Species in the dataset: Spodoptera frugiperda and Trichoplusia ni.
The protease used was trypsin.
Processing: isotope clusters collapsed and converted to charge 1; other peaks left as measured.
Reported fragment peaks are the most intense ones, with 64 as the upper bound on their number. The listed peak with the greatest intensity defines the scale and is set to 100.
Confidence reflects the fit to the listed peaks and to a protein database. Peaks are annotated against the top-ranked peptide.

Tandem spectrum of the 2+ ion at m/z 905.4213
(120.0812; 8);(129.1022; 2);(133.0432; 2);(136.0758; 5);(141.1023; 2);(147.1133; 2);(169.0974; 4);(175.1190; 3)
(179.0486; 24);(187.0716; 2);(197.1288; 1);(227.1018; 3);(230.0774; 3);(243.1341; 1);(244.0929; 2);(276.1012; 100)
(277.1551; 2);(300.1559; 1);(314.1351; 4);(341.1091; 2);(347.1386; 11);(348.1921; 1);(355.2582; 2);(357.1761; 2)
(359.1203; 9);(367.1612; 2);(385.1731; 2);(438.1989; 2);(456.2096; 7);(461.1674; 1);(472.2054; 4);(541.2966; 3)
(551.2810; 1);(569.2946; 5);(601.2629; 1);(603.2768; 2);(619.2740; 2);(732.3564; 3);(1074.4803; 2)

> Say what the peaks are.
276.1012 is y2; 179.0486 is y1; 347.1386 is y3; 359.1203 is b4; 120.0812 is immonium F; 456.2096 is internal PESAA; 136.0758 is immonium Y; 569.2946 is internal PESAAI; 169.0974 is internal AP; 314.1351 is internal PES; 472.2054 is b5; 230.0774 is b3; 227.1018 is internal PE; 141.1023 is internal AP-CO; 187.0716 is internal GE; 244.0929 is internal GGE; 619.2740 is b6; 385.1731 is internal PESA; 1074.4803 is b11; 357.1761 is internal GGEI; 341.1091 is b4-H2O; 277.1551 is internal IY; 133.0432 is immonium C(cam); 348.1921 is internal AIY; 243.1341 is internal EI; 601.2629 is b6-H2O; 300.1559 is internal GEI

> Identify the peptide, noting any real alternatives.
1. DGGEIFPESAAIYIAPC[+57.0215], probability 99%